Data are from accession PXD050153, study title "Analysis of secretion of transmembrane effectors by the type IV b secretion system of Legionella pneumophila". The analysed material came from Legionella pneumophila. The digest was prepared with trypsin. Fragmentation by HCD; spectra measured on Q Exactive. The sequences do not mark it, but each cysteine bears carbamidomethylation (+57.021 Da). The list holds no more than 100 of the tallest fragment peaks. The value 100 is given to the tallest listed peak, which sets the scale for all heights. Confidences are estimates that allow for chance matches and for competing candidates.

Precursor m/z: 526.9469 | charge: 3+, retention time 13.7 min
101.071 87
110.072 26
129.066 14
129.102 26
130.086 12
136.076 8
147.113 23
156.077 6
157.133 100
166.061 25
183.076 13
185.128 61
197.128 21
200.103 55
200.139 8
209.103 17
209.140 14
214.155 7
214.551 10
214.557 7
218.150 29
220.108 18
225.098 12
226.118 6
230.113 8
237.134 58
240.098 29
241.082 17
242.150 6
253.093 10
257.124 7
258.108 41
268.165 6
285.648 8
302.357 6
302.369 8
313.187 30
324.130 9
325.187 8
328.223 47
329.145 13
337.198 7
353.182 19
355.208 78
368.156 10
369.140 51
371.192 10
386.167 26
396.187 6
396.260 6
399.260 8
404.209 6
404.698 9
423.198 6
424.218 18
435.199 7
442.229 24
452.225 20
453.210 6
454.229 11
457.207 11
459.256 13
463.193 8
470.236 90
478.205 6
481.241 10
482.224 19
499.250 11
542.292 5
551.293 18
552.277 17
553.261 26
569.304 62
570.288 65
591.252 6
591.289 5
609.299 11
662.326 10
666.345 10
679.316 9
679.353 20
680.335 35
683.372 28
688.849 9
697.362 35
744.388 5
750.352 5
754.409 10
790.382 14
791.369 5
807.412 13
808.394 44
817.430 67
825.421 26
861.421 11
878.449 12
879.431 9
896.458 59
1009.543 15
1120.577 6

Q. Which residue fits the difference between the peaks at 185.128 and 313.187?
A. The separation is 128.059, consistent with glutamine (Q) at residue mass 128.059.

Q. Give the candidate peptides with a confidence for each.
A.
* LAQEQIAQQVN[+0.9840]HAK [99%]

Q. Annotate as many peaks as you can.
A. 157.133 a(2), 470.236 y(4), 101.071 immonium Q, 355.208 y(3), 570.288 b(5), 569.304 y(5), 185.128 b(2), 896.458 y(8), 200.103 internal-AQ, 808.394 y(7)-NH3, 258.108 internal-QE, 697.362 y(6), 680.335 y(6)-NH3, 313.187 b(3), 218.150 y(2), 240.098 internal-QE-H2O, 683.372 b(6), 110.072 immonium H, 825.421 y(7), 386.167 internal-QEQ, 553.261 b(5)-NH3, 129.102 y(1)-H2O, 442.229 b(4), 147.113 y(1), 452.225 y(4)-H2O, 353.182 internal-EQI-H2O, 424.218 b(4)-H2O, 552.277 b(5)-H2O, 209.103 internal-HA, 1009.543 y(9), 329.145 internal-AQE, 130.086 y(1)-NH3, 225.098 internal-N[+0.9840]H-CO, 457.207 internal-AQEQ, 499.250 internal-QEQI, 368.156 internal-QEQ-H2O, 666.345 b(6)-NH3, 371.192 internal-EQI, 754.409 b(7), 253.093 internal-N[+0.9840]H, 688.849 y(12)-H2O++, 404.698 y(7)-NH3++, 324.130 internal-N[+0.9840]HA, 879.431 y(8)-NH3, 230.113 internal-QE-CO, 200.139 y(2)-H2O, 257.124 internal-QQ, 214.155 internal-QI-CO, 337.198 y(3)-H2O, 423.198 internal-VN[+0.9840]HA, 453.210 y(4)-NH3, 242.150 internal-QI, 1120.577 y(10)-NH3, 542.292 a(5)